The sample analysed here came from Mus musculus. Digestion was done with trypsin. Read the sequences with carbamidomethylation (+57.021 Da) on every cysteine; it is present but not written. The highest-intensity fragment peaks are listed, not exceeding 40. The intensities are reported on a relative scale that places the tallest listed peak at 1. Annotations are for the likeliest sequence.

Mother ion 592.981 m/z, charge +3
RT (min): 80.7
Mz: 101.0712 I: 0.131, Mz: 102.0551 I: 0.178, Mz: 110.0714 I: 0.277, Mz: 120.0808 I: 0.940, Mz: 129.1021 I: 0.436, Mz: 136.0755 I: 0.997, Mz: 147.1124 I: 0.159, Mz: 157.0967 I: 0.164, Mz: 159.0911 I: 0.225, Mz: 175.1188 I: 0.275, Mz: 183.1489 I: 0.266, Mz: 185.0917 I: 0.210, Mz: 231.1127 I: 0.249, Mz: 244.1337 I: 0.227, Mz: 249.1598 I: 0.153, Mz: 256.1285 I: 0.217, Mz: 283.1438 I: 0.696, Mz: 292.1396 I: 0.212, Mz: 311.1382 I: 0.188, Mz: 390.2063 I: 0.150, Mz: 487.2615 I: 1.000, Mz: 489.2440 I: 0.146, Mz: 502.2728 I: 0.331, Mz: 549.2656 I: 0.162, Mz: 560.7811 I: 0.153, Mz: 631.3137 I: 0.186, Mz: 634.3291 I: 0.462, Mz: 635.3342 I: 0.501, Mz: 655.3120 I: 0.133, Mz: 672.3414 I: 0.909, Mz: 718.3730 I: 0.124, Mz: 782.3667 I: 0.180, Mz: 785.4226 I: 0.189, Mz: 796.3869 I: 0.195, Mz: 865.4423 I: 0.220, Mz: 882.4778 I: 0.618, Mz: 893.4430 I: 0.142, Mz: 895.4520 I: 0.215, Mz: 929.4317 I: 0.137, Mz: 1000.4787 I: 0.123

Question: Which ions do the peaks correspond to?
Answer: 487.2615 y4, 136.0755 immonium Y, 120.0808 immonium F, 672.3414 y6, 283.1438 a2, 882.4778 y8, 175.1188 y1, 244.1337 y4²⁺, 895.4520 b7, 185.0917 internal-PS, 796.3869 b6, 785.4226 y7, 311.1382 b2, 102.0551 immonium E, 157.0967 internal-PS-CO, 390.2063 y3, 655.3120 y6-NH3, 101.0712 immonium Q

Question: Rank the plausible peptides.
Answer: FYEDKIVPIGQPSQR
Certainty: 99%
Not ruled out: none found

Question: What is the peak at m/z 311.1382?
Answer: For m/z 311.1382, the assignment is b2: the first 2 residues (FY), charge 1+.

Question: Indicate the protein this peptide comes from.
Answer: Tensin-1 (Tns1, E9Q0S6), residues 320 to 334.

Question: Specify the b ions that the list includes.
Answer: b2, b6 and b7.